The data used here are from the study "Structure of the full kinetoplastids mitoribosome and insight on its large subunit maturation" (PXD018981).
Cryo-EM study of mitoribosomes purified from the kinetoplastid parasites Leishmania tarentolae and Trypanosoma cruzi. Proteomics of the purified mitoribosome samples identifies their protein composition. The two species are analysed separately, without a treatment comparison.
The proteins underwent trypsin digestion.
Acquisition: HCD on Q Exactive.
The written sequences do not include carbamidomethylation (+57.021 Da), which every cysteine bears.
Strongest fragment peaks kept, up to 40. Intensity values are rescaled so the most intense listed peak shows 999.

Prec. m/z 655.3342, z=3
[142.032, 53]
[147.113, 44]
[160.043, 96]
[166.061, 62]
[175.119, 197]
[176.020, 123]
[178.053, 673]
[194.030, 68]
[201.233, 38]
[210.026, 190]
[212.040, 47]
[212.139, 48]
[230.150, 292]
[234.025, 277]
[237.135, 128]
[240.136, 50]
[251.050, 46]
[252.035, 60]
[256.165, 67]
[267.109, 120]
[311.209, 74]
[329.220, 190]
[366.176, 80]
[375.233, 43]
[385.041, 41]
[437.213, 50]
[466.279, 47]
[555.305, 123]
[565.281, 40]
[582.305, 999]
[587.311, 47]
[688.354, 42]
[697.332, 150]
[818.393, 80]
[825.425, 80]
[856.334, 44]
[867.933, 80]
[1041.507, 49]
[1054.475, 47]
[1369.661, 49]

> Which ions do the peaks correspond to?
m/z 175.119: y1
m/z 212.139: b2-H2O
m/z 230.150: b2
m/z 237.135: internal-VH
m/z 267.109: internal-HE
m/z 311.209: b3-H2O
m/z 329.220: b3
m/z 366.176: internal-VHE
m/z 437.213: internal-HEGL
m/z 466.279: b4
m/z 565.281: y4-NH3
m/z 582.305: y4
m/z 697.332: y5
m/z 818.393: y14 2+
m/z 825.425: y6
m/z 867.933: y15 2+
m/z 1041.507: y8
m/z 1369.661: y12

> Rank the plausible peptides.
TKVHEGLGTSEKDPYFR
Match confidence: 99%
Runners-up: -

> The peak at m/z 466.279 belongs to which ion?
It is b4 at m/z 466.279: the first 4 residues (TKVH), charge 1+.

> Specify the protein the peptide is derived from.
Uncharacterized protein (LtaPh_2706400, A0A640KK59, Leishmania tarentolae), residues 79 to 95.

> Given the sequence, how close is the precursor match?
The m/z should be 655.3339 in theory, so the error is +0.4 ppm.

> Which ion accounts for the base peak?
m/z 582.305 corresponds to y4, i.e. the last 4 residues (PYFR), charge 1+.